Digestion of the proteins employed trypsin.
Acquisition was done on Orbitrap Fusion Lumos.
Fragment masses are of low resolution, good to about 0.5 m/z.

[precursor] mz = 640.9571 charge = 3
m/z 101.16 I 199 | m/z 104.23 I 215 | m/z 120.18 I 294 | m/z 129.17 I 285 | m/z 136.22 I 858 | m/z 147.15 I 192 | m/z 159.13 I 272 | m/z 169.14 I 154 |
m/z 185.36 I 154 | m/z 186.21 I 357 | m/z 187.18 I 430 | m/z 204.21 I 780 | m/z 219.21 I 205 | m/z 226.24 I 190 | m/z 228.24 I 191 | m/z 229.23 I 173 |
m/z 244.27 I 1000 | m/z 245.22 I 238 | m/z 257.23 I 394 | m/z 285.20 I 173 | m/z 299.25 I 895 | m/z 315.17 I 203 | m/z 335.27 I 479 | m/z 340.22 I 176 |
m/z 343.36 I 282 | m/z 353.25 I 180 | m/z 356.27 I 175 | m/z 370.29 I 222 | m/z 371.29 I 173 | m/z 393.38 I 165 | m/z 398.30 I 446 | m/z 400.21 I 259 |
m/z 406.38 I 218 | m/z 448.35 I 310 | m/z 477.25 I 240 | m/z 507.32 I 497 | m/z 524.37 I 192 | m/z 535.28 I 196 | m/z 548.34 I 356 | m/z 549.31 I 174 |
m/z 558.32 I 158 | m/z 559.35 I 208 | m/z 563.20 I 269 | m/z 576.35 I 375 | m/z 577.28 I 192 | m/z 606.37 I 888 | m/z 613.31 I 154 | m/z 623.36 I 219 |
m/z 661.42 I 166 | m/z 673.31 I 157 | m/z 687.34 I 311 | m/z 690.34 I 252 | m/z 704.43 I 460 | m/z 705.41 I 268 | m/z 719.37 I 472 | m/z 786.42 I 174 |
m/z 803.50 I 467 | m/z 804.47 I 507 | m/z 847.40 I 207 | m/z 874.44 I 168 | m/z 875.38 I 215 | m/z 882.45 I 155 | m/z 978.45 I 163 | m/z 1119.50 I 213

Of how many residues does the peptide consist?
20 residues long.

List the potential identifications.
DAQPAGNSAMMDALAAAMGK
Probability: 99%

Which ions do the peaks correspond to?
y2 = 204.21, y3 = 335.27, b2 = 187.18, y2-H2O = 186.21, y6 = 548.34, b14++ = 687.34, y1-H2O = 129.17, a2 = 159.13, y5 = 477.25, y4 = 406.38, immonium M = 104.23, y9 = 847.40, b3 = 315.17, y1 = 147.15, y6 13C = 549.31, y7 = 661.42, y10 = 978.45, b2-H2O = 169.14

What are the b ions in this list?
b2, b3 and b14.

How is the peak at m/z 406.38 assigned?
The peak at m/z 406.38 is assigned to y4, which represents the last 4 residues (AMGK), charge 1+.

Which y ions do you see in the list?
y1, y2, y3, y4, y5, y6, y7, y9 and y10.

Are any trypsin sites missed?
No missed cleavages.